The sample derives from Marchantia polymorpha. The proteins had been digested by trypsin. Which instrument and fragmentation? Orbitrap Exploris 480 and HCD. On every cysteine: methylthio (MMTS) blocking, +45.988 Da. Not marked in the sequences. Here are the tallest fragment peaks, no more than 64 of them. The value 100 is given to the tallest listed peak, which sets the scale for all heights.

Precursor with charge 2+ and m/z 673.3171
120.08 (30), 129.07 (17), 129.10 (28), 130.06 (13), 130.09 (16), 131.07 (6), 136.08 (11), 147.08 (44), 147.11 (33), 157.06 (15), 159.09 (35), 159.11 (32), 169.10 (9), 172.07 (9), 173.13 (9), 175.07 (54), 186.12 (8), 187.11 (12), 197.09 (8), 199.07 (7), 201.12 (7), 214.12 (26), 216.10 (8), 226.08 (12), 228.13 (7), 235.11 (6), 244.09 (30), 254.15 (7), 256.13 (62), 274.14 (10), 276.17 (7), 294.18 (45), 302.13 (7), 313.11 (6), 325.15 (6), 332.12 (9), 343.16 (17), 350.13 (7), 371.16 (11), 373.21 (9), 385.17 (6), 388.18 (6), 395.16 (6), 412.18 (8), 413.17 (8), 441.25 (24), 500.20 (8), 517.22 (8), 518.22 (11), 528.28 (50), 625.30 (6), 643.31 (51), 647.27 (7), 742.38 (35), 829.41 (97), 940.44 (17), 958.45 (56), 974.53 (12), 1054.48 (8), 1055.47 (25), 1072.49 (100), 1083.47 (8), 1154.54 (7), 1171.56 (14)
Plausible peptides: {"SSVNESVDSFFK": 0.99}
Modifications: none
Monoisotopic mass: 1344.6198 Da
Mass error: -0.1 ppm
Matched intensity: 83%
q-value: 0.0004
Source protein: Rhodanese domain-containing protein (AXG93_4295s1340, A0A176WAV0)
Position in protein: 331-342
Species: Marchantia polymorpha
Measured neutral mass: 1344.620 Da
Labelled peaks: immonium F 120.08, y1-H2O 129.10, y1-NH3 130.09, a2 147.08, y1 147.11, b2-H2O 157.06, internal SV-CO 159.11, internal SV-H2O 169.10, b2 175.07, internal VN-CO 186.12, internal SV 187.11, internal VN 214.12, internal NE-CO 216.10, internal NE-H2O 226.08, internal SF 235.11, internal NE 244.09, b3-H2O 256.13, b3 274.14, y2-H2O 276.17, y2 294.18, internal SVD 302.13, internal VNE-H2O 325.15, internal DSF-H2O 332.12, internal VNE 343.16, internal DSF 350.13, b4-NH3 371.16, b4 388.18, y3 441.25, b5-NH3 500.20, b5 517.22, y4 528.28, y5-H2O 625.30, y5 643.31, y6 742.38, y7 829.41, y8-H2O 940.44, y8 958.45, y9-H2O 1054.48, y9-NH3 1055.47, y9 1072.49, y10-NH3 1154.54, y10 1171.56